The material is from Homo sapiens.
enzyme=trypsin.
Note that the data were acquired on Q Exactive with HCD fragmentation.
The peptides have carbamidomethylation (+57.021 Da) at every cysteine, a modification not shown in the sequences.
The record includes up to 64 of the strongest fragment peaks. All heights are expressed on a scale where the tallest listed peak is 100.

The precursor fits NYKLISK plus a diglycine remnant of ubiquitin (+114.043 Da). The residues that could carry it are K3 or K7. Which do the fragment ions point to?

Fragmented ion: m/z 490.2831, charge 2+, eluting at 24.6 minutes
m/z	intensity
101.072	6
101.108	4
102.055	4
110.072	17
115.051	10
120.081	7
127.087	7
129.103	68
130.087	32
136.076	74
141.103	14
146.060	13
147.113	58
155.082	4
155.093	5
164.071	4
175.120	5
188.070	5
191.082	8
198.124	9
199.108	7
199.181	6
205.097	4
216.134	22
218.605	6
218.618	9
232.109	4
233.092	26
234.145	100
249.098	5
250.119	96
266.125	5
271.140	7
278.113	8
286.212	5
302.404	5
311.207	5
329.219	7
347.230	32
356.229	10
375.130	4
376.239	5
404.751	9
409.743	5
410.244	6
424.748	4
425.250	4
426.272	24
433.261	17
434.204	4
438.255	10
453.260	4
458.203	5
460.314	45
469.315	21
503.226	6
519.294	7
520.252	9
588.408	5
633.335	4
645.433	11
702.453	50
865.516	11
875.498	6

ion(s): y1 at 147.113, y2 at 234.145 and y4 at 460.314 | fits: K3 | does not fit: K7. The answer is K3, corresponding to NYK(gg)LISK.

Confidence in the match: 99%
What each peak is:
* 234.145 = y2
* 250.119 = a2
* 136.076 = imm(Y)
* 129.103 = y1-H2O
* 147.113 = y1
* 702.453 = y5
* 460.314 = y4
* 347.230 = y3
* 130.087 = y1-NH3
* 216.134 = y2-H2O
* 469.315 = int. K(gg)LI
* 433.261 = y6++
* 865.516 = y6
* 356.229 = int. K(gg)L
* 520.252 = b3
* 278.113 = b2
* 519.294 = int. YK(gg)L
* 329.219 = y3-H2O
* 503.226 = b3-NH3
* 633.335 = b4
* 101.108 = imm(K)
* 424.748 = y6-NH3++